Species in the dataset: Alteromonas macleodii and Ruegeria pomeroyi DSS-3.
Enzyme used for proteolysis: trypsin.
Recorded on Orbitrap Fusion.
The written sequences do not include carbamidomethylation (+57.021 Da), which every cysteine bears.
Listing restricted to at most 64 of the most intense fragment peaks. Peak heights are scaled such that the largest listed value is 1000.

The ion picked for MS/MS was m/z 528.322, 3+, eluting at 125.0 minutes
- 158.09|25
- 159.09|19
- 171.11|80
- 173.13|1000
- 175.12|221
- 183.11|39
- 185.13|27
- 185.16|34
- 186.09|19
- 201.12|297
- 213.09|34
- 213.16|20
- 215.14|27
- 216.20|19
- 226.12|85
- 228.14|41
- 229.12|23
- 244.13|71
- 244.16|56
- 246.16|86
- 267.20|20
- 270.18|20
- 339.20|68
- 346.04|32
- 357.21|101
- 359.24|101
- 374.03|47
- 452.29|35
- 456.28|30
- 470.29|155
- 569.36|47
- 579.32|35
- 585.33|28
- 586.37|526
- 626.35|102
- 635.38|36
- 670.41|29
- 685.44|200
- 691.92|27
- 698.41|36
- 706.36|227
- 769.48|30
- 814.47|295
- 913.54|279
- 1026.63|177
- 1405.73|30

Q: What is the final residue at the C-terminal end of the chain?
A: Arginine [R].

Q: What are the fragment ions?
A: 175.12 -> y1 +R; 246.16 -> y2 +A; 359.24 -> y3 +L; 586.37 -> y6 +GGL; 685.44 -> y7 +V; 814.47 -> y8 +E; 913.54 -> y9 +V; 1026.63 -> y10 +L; 635.38 -> y12++ +DK; 691.92 -> y13++ +I; 201.12 -> b2 +TV; 670.41 -> b6; 769.48 -> b7 +V; 158.09 -> y1-NH3; 183.11 -> b2-H2O; 173.13 -> a2; 171.11 -> int(GL); 185.13 -> int(LA); 185.16 -> int(VI-CO); 213.16 -> int(VI); 228.14 -> int(GGL); 229.12 -> int(ID); 244.13 -> int(DK); 357.21 -> int(IDK); 456.28 -> int(VIDK); 470.29 -> int(IDKL)

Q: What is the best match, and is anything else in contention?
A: TVIDKLVEVGGLLAR
Est. probability: 99%

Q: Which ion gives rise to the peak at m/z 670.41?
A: m/z 670.41 is b6: the first 6 residues (TVIDKL), charge 1+.

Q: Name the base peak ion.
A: The signal at m/z 173.13 is annotated a2: the first 2 residues (TV), charge 1+, minus CO.

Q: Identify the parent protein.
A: Isoleucine--tRNA ligase (ileS, Q5LNR7, Ruegeria pomeroyi), residues 410 to 424.

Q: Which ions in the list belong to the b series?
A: b2, b6 and b7.